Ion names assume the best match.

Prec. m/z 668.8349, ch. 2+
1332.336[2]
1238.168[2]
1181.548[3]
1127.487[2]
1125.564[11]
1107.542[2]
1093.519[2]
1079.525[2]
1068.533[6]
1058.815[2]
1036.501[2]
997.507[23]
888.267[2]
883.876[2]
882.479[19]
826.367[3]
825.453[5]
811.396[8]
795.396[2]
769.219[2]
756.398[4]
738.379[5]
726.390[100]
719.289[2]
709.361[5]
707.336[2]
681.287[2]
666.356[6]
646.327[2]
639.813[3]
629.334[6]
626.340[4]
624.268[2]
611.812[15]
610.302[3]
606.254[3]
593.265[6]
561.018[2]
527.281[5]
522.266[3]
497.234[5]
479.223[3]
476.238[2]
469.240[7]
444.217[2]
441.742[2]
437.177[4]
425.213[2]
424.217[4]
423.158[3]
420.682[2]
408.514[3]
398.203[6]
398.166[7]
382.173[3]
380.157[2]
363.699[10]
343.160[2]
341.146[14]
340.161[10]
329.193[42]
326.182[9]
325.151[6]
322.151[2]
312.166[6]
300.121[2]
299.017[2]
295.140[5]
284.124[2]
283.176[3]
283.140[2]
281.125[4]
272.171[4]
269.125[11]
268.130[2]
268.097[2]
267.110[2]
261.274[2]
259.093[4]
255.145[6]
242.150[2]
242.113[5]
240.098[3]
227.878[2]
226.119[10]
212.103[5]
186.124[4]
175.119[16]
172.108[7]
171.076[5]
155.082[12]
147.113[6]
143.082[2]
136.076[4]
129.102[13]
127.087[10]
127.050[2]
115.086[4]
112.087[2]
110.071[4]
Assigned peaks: {"y1": 175.119, "y2": 272.171, "y3": 329.193, "y4": 444.217, "y6": 629.334, "y7": 726.390, "y7 2+": 363.699, "y8": 825.453, "y9": 882.479, "y9 2+": 441.742, "y10": 997.507, "y11": 1068.533, "y12": 1125.564, "y13 2+": 611.812, "b3": 212.103, "b4": 269.125, "b5": 340.161, "y2-NH3": 255.145, "y3-NH3": 312.166, "y7-NH3": 709.361, "b5-H2O": 322.151, "b6-H2O": 437.177, "b8-H2O": 593.265, "internal GP-CO": 127.087, "internal GP": 155.082, "internal GK": 186.124, "internal PGA": 226.119, "internal GPGA": 283.140, "internal PGK": 283.176, "internal PGAD": 341.146, "internal ADGV": 343.160, "internal PGADG": 398.166, "internal PGKD": 398.203, "internal PGADGV": 497.234, "R-NH3 immonium": 112.087}
Rank 1: GGPGADGVPGKDGPR, probability 99%
Theoretical neutral mass: 1335.6531 Da | Taxon: Homo sapiens | Measured neutral mass: 1335.655 Da | Residues the ladder does not order: G10-K11

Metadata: Sample organism: Homo sapiens. Experimental condition: clinical group: histologically normal; time: adult; material: gallbladder; extract: basic reversed-phase peptide fractionation; method: basic reversed-phase fractionation, LTQ Orbitrap Elite; fraction: 10. The data were collected using HCD fragmentation.